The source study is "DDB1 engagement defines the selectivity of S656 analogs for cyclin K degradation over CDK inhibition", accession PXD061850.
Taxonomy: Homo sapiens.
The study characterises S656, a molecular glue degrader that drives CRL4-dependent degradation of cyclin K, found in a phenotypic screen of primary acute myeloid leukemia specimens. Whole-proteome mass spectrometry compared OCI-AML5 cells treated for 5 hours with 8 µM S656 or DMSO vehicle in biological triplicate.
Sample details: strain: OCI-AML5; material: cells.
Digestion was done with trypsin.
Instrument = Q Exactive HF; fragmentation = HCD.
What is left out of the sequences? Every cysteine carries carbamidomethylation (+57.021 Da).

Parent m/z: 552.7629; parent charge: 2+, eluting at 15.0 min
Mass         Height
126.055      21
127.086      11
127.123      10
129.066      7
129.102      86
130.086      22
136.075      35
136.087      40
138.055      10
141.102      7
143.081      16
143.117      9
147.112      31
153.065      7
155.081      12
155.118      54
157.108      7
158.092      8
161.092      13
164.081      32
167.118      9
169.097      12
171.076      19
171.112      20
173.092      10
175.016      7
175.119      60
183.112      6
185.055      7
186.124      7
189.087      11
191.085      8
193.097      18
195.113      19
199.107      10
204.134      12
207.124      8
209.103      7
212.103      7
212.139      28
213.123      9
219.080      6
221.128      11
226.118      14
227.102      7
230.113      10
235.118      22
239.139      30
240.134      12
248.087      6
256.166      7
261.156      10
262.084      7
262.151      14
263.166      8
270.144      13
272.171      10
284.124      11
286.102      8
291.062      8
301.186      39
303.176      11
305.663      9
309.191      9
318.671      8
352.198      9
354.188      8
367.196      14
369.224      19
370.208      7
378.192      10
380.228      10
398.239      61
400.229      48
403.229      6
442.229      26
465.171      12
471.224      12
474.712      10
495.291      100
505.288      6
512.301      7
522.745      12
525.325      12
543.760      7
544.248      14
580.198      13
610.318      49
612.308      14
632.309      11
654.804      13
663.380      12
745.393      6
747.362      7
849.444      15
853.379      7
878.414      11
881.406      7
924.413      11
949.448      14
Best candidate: [Delta:H(2)C(2)]-HADDDRPPR
Estimated confidence: 75%
Annotated peaks:
y1+ +R: 175.119
y2+ +P: 272.171
y3+ +P: 369.224
y4+ +R: 525.325
y4++: 263.166
y6++ +DD: 378.192
y8++ +AD: 471.224
b1+ +[Delta:H(2)C(2)]-H: 164.081
b2+ +A: 235.118
b4+ +DD: 465.171
b5+ +D: 580.198
y1-H2O+: 157.108
y1-NH3+: 158.092
y3-NH3+: 352.198
y7-NH3+: 853.379
y8-NH3+: 924.413
a1+: 136.087
a2+: 207.124
p-H2O++: 543.760
p-NH3++: 544.248